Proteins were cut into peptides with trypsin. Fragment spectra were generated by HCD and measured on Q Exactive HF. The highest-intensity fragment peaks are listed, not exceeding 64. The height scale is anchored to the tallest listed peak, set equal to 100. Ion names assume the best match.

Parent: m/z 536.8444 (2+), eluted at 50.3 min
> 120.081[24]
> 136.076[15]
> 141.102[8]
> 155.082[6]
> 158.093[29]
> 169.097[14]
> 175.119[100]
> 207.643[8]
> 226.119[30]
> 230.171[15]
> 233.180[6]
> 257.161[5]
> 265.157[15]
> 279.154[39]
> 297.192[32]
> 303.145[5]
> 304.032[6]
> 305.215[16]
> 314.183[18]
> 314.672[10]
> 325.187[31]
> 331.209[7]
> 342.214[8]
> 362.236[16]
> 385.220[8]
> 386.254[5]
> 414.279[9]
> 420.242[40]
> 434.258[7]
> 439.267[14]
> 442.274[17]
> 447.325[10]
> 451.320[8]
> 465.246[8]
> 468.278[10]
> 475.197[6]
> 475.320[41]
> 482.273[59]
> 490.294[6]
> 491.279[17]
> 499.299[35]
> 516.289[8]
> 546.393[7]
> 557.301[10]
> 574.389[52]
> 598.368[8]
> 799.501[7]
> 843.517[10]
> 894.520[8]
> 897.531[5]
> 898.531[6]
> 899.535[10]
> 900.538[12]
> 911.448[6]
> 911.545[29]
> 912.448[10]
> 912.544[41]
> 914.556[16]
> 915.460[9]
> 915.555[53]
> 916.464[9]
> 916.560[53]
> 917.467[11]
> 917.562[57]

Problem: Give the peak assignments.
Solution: y1 = 175.12, y3 = 331.21, y5 = 499.30, y6 = 598.37, b1 = 362.24, b2 = 475.32, b3 = 574.39, b6 = 799.50, y1-NH3 = 158.09, y2-NH3 = 257.16, y3-NH3 = 314.18, y4-NH3 = 385.22, y5-NH3 = 482.27, a2 = 447.33, a3 = 546.39, int. PAG = 226.12, int. VPAG = 325.19, cleaved tag = 305.22

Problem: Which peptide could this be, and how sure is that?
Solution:
1. [+304.2071]-GLVPAGVR (99%)

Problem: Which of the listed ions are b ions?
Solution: b1, b2, b3 and b6.

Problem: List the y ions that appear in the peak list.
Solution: y1, y3, y5 and y6.

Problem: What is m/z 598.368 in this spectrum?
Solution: m/z 598.368, ion y6, the last 6 residues (VPAGVR), charge 1+.